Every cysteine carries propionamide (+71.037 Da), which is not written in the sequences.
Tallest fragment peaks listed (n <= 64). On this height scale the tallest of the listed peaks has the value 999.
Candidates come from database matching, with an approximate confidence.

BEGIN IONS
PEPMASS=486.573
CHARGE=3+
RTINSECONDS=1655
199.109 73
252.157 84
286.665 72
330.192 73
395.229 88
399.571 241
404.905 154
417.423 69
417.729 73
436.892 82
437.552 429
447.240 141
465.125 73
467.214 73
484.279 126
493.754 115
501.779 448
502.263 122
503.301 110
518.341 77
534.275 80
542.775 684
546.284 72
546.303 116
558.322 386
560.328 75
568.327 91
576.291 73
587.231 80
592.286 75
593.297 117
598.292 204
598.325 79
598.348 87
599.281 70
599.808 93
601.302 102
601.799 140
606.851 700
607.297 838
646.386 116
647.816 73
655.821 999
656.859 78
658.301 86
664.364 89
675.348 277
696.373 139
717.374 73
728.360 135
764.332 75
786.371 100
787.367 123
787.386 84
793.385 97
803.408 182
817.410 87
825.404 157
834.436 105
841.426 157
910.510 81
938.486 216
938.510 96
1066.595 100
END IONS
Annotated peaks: 503.30 = y4; 252.16 = y4 2+; 834.44 = y7; 417.73 = y7 2+; 542.78 = y9 2+; 607.30 = y10 2+; 655.82 = y11 2+; 437.55 = y11 3+; 817.41 = y7-NH3; 598.29 = y10-H2O 2+
Proposed sequence: FPESYTTEATRR
Est. probability: 0.80
Runners-up: none found

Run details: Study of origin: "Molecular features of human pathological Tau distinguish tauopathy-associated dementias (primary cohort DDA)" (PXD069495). The biological material was derived from Homo sapiens. Recorded for this sample: material: cerebral cortex; clinical group: Alzheimer disease; extract: sarkosyl-insoluble fraction. Digestion was done with trypsin. Mass spectrometer: timsTOF Pro.